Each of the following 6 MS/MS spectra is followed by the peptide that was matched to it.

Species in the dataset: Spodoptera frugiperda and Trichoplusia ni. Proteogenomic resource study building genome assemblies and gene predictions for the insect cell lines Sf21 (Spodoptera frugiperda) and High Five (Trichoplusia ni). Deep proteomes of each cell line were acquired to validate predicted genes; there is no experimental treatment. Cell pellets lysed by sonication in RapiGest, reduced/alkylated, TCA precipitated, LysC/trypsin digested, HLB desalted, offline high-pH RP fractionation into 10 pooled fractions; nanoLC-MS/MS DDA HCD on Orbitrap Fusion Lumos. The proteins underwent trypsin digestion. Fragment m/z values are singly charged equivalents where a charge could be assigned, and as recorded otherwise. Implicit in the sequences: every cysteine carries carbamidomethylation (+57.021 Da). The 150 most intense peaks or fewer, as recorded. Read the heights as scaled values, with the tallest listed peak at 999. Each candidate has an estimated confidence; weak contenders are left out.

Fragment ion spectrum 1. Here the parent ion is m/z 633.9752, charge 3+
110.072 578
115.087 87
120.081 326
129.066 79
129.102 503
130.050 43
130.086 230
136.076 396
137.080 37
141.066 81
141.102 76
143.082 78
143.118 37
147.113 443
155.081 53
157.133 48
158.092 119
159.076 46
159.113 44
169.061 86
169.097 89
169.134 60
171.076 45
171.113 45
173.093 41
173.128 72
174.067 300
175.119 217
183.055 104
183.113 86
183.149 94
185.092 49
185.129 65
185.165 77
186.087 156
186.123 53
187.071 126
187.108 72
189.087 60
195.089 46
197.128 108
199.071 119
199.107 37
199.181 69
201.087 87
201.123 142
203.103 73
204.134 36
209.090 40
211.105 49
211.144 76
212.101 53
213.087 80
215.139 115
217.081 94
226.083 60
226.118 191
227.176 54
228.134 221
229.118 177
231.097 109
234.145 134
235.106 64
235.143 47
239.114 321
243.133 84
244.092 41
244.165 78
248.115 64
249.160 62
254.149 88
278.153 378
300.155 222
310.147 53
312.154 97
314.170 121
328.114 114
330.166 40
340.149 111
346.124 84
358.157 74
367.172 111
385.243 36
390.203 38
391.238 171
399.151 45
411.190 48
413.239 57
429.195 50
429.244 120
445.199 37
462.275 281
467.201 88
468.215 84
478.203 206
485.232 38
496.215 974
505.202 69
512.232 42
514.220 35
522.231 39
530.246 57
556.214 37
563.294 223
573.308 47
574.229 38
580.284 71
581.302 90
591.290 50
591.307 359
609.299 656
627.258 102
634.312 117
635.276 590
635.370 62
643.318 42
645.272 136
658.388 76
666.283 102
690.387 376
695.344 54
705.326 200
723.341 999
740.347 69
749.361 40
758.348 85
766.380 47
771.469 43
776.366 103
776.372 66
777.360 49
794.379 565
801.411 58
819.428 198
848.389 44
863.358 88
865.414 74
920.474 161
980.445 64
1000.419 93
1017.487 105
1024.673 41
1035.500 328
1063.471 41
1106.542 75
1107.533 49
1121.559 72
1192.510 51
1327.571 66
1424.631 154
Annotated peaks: y1 at 147.11, y2 at 278.15, y3 at 391.24, y4 at 462.28, y6 at 690.39, y7 at 819.43, y8 at 920.47, y9 at 1035.50, y10 at 1106.54, b2 at 239.11, b4 at 367.17, b5 at 496.22, b6 at 609.30, b7 at 723.34, b8 at 794.38, b9 at 865.41, b10 at 980.45, y1-H2O at 129.10, y1-NH3 at 130.09, y5-H2O at 573.31, y7-H2O at 801.41, y9-H2O at 1017.49, y11-H2O^2+ at 580.28, b5-H2O at 478.20, b6-H2O at 591.29, b7-H2O at 705.33, b8-H2O at 776.37, b9-NH3 at 848.39, b11-H2O at 1063.47, a6 at 581.30, a7 at 695.34, a8 at 766.38, internal-AA-CO at 115.09, internal-AG at 129.07, internal-AA at 143.08, internal-TA-H2O at 155.08, internal-AL-CO at 157.13, internal-NA-CO at 158.09, internal-GE-CO at 159.08, internal-GE-H2O at 169.06, internal-TA at 173.09, internal-AL at 185.13, internal-NA at 186.09, internal-GE at 187.07, internal-DT-CO at 189.09, internal-DT-H2O at 199.07, internal-EA at 201.09, internal-EV-CO at 201.12, internal-TE-CO at 203.10, internal-TE-H2O at 213.09, internal-EL-CO at 215.14, internal-DT at 217.08, internal-LN at 228.13, internal-EV at 229.12, internal-TE at 231.10, internal-EL at 243.13, internal-GEL at 300.16, internal-TEV-H2O at 312.15, internal-EAL at 314.17, internal-DTE-H2O at 328.11, internal-TEV at 330.17, internal-DTE at 346.12, internal-VEAL at 413.24, internal-EVEA at 429.20, Imm-H at 110.07
Top candidate: HTAGELNAADTEVEALMK, probability 0.99
Calculated monoisotopic mass: 1898.9044 Da | Source protein: GTPase-GDP dissociation stimulator vimar (LOC118282475, A0A2H1VCX0) | Precursor neutral mass: 1898.904 Da

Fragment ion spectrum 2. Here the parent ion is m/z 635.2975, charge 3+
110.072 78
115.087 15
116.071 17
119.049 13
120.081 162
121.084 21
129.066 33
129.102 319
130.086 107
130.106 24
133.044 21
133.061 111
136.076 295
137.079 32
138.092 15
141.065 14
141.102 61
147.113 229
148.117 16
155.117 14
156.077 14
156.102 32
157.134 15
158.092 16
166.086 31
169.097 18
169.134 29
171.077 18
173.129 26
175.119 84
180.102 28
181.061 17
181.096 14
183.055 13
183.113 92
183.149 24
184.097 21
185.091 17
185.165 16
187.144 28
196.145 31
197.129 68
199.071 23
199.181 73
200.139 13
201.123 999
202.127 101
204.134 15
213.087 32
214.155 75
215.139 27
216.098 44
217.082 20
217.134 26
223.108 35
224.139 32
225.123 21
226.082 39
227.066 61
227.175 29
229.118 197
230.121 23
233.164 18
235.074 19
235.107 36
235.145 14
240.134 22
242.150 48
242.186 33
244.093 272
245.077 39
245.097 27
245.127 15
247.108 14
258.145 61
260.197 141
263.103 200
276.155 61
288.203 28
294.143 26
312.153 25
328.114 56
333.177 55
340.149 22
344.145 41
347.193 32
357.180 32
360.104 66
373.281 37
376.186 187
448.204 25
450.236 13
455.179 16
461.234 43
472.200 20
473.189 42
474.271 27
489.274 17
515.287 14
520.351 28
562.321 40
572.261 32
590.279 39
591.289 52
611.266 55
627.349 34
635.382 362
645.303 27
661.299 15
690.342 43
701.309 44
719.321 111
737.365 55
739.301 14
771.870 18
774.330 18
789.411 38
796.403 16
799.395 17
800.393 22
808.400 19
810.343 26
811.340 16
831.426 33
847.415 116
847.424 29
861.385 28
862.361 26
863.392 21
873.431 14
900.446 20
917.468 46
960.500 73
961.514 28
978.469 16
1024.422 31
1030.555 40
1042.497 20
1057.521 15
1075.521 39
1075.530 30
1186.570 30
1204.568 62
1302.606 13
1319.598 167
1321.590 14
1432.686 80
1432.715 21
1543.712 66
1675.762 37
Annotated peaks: y1 at 147.11, y2 at 276.16, y3 at 347.19, y4 at 461.23, y5 at 590.28, y6 at 719.32, y7 at 847.42, y8 at 960.50, y9 at 1075.53, y10 at 1204.57, y11 at 1319.60, y12 at 1432.69, y14 at 1675.76, b2 at 229.12, b3 at 344.15, b4 at 472.20, y1-H2O at 129.10, y1-NH3 at 130.09, y2-H2O at 258.15, y6-H2O at 701.31, y9-H2O at 1057.52, y10-H2O at 1186.57, y13-NH3 at 1543.71, y13-H2O^2+ at 771.87, b4-NH3 at 455.18, a2 at 201.12, internal-LDQ at 357.18, internal-DED at 360.10, internal-IDED at 473.19, y1-H2O 13C at 130.11, y1 13C at 148.12, a2 13C at 202.13, b2 13C at 230.12
Top candidate: DLDQIDEDIKEENAEK, probability 0.99
Calculated monoisotopic mass: 1902.8694 Da | Precursor neutral mass: 1902.871 Da

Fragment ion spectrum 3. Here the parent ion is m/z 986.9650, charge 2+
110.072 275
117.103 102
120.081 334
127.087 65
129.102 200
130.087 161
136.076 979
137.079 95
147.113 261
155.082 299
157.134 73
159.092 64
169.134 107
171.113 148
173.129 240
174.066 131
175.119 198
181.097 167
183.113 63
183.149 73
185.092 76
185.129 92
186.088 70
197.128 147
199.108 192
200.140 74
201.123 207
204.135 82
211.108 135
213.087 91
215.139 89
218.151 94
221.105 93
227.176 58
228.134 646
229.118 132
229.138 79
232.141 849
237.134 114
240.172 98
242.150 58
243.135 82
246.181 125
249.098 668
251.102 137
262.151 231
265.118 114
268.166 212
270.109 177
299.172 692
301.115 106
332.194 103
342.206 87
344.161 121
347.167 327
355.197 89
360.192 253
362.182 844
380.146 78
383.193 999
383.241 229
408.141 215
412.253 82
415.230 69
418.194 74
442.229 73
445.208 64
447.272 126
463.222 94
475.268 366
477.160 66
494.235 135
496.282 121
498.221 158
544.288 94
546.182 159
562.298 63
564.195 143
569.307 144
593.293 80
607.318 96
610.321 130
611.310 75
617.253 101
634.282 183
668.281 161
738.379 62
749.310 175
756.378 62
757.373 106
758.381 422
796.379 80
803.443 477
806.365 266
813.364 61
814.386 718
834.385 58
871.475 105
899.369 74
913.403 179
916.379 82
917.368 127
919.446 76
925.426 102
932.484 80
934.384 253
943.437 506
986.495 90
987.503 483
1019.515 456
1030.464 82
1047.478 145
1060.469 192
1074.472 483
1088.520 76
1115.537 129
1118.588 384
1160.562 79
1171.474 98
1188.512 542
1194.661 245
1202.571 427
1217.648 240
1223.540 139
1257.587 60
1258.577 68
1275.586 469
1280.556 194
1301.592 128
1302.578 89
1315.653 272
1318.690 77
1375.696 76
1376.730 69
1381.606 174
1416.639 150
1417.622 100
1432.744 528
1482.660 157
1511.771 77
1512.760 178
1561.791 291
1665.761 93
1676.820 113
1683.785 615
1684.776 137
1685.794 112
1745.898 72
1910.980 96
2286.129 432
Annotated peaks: y1 at 175.12, y2 at 262.15, y8 at 913.40, y9 at 1060.47, y10 at 1223.54, y11 at 1280.56, y12 at 1381.61, y13 at 1482.66, b2 at 215.14, b2-H2O at 197.13, b3-H2O at 360.19, Imm-F at 120.08, Imm-Y at 136.08, Imm-Y 13C at 137.08
Top candidate: LTYLTTGYFSSTNFDSR, probability 0.90
Calculated monoisotopic mass: 1971.9214 Da | Precursor neutral mass: 1971.915 Da

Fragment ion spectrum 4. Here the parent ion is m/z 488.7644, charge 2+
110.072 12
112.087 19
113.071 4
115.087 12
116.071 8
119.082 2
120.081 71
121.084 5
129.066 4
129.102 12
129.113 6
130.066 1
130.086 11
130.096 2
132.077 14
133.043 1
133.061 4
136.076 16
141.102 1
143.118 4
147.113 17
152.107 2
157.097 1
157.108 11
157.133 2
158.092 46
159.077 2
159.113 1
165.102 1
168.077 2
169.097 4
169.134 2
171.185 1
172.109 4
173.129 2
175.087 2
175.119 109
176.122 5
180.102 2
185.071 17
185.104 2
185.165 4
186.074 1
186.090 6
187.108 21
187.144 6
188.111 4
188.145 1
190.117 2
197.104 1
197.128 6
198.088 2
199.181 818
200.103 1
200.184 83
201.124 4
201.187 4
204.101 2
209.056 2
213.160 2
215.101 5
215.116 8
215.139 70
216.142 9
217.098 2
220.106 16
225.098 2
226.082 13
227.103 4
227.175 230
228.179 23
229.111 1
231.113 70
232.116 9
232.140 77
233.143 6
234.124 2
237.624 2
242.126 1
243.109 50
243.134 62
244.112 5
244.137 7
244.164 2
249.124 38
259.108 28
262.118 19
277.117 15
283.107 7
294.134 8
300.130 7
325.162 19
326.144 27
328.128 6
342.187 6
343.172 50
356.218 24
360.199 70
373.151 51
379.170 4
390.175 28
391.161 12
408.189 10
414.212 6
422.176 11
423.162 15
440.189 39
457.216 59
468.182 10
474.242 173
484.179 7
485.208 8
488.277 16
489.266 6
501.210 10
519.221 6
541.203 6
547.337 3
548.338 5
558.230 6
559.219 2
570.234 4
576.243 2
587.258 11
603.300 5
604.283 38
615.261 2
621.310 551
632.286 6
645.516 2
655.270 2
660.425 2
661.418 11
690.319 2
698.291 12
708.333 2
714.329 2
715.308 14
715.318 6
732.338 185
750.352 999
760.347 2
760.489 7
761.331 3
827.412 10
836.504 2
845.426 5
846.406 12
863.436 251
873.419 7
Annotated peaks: y1 at 175.12, y2 at 232.14, y3 at 360.20, y4 at 474.24, y4^2+ at 237.62, y5 at 621.31, y6 at 750.35, y7 at 863.44, b2 at 227.18, b3 at 356.22, y1-H2O at 157.11, y1-NH3 at 158.09, y2-NH3 at 215.12, y3-H2O at 342.19, y3-NH3 at 343.17, y4-NH3 at 457.22, y4-NH3^2+ at 229.11, y5-NH3 at 604.28, y6-H2O at 732.34, y7-H2O at 845.43, y7-NH3 at 846.41, a2 at 199.18, internal-LE-CO at 215.14, internal-FN-CO at 234.12, internal-NQ at 243.11, internal-LE at 243.13, internal-EF-CO at 249.12, internal-EF-H2O at 259.11, internal-FN at 262.12, internal-EF at 277.12, internal-NQG at 300.13, internal-EFN-H2O at 373.15, internal-FNQ at 390.18, internal-EFN at 391.16, internal-EFNQ at 519.22, Imm-R-NH3 at 112.09, Imm-F at 120.08, Imm-R at 129.11, Imm-F 13C at 121.08, y1 13C at 176.12, a2 13C at 200.18, a2 13C2 at 201.19, internal-LE-CO 13C at 216.14, b2 13C at 228.18, y2 13C at 233.14, internal-NQ 13C at 244.11, internal-LE 13C at 244.14
Top candidate: LLEFNQGR, probability 0.99
Calculated monoisotopic mass: 975.5138 Da | Precursor neutral mass: 975.514 Da

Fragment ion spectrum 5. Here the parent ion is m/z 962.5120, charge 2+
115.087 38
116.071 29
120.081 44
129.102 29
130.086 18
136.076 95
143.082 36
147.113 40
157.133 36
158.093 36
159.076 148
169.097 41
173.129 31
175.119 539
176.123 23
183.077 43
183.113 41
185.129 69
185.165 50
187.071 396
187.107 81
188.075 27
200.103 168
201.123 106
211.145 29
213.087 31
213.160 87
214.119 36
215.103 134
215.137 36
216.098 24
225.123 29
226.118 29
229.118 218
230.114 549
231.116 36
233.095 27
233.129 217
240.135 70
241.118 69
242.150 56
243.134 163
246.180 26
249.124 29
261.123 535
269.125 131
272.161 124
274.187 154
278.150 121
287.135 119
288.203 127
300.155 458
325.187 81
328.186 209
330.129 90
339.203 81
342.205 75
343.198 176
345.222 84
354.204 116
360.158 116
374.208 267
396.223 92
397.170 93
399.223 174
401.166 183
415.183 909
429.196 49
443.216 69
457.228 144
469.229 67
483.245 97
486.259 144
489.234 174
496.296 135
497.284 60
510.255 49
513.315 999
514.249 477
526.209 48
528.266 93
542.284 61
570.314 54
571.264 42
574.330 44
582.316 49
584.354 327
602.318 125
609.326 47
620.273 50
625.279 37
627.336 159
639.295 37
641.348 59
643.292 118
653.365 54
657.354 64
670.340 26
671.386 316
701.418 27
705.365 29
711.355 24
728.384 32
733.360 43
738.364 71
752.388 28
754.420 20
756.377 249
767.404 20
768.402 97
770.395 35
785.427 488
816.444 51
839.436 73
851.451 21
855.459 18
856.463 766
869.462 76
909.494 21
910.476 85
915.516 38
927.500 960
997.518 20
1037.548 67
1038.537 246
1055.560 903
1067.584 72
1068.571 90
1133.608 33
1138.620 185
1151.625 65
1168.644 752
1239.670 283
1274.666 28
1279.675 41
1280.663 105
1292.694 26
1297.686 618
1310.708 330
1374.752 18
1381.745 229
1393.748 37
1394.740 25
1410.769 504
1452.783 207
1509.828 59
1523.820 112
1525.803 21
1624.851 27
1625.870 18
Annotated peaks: y1 at 175.12, y2 at 274.19, y3 at 345.22, y5 at 513.32, y6 at 584.35, y7 at 671.39, y8 at 785.43, y9 at 856.46, y10 at 927.50, y11 at 1055.56, y12 at 1168.64, y13 at 1297.69, y14 at 1410.77, y15 at 1509.83, b2 at 187.07, b3 at 300.16, b4 at 415.18, b5 at 514.25, b6 at 627.34, b7 at 756.38, b8 at 869.46, b9 at 997.52, y1-NH3 at 158.09, y8-NH3 at 768.40, y9-NH3 at 839.44, y10-H2O at 909.49, y10-NH3 at 910.48, y11-H2O at 1037.55, y11-NH3 at 1038.54, y12-NH3 at 1151.63, y13-H2O at 1279.68, y13-NH3 at 1280.66, y14-NH3 at 1393.75, b4-H2O at 397.17, b6-H2O at 609.33, b7-H2O at 738.36, b8-H2O at 851.45, a2 at 159.08, a3 at 272.16, a5 at 486.26, a7 at 728.38, internal-AA-CO at 115.09, internal-AA at 143.08, internal-AL-CO at 157.13, internal-AP at 169.10, internal-AL at 185.13, internal-VL-CO at 185.17, internal-DV-CO at 187.11, internal-QA at 200.10, internal-LD-CO at 201.12, internal-VL at 213.16, internal-DV at 215.10, internal-LE-CO at 215.14, internal-LE-H2O at 225.12, internal-LD at 229.12, internal-APA at 240.14, internal-LQ at 242.15, internal-LE at 243.13, internal-LDV at 328.19, internal-PAAV at 339.20, internal-VLE at 342.21, internal-ALDV at 399.22, internal-DVLE at 457.23, y1 13C at 176.12, b2 13C at 188.08, y14-NH3 13C at 1394.74
Top candidate: DALDVLELQAANSAPAAVR, probability 0.99
Calculated monoisotopic mass: 1923.0062 Da | Precursor neutral mass: 1923.009 Da

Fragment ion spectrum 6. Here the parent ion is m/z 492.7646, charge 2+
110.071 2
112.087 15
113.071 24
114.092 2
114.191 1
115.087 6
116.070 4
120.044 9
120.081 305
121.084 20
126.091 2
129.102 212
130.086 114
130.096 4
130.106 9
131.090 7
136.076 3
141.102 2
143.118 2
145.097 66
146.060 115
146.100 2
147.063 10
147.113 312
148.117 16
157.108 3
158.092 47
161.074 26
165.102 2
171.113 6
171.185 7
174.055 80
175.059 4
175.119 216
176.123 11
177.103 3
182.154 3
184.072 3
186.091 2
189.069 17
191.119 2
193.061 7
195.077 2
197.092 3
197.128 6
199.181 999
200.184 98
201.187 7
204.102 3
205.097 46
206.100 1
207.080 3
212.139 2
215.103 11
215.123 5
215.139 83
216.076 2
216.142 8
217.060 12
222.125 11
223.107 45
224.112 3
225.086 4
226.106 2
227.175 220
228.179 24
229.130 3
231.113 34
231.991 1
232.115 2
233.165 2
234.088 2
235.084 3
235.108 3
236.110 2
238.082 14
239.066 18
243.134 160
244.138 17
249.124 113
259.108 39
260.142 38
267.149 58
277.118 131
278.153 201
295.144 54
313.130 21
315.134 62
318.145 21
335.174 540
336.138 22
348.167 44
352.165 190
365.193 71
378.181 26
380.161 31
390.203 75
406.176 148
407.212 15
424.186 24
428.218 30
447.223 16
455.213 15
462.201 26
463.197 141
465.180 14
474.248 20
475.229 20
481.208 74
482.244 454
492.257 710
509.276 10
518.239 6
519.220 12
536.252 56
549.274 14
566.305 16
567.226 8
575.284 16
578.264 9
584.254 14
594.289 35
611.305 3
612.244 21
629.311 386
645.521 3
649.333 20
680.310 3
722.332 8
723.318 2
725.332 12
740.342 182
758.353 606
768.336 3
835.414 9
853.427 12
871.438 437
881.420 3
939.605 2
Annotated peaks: y1 at 147.11, y2 at 278.15, y3 at 335.17, y4 at 482.24, y5 at 629.31, y6 at 758.35, y7 at 871.44, b2 at 227.18, y1-H2O at 129.10, y1-NH3 at 130.09, y2-H2O at 260.14, y3-NH3 at 318.15, y6-H2O at 740.34, y7-H2O at 853.43, a2 at 199.18, internal-GM-CO at 161.07, internal-FG-CO at 177.10, internal-GM at 189.07, internal-FG at 205.10, internal-LE-CO at 215.14, internal-LE at 243.13, internal-EF-CO at 249.12, internal-EF-H2O at 259.11, internal-FF-CO at 267.15, internal-EF at 277.12, internal-FF at 295.14, internal-FGM at 336.14, internal-FFG at 352.17, internal-LEF at 390.20, internal-EFF-H2O at 406.18, internal-EFF at 424.19, internal-EFFG at 481.21, Imm-F at 120.08, Imm-F 13C at 121.08, y1-H2O 13C at 130.11, y1-NH3 13C at 131.09, y1 13C at 148.12, a2 13C at 200.18, a2 13C2 at 201.19, internal-FG 13C at 206.10, internal-LE-CO 13C at 216.14, b2 13C at 228.18, internal-LE 13C at 244.14
Top candidate: ILEFFGMK, probability 0.99
Calculated monoisotopic mass: 983.5150 Da | Precursor neutral mass: 983.515 Da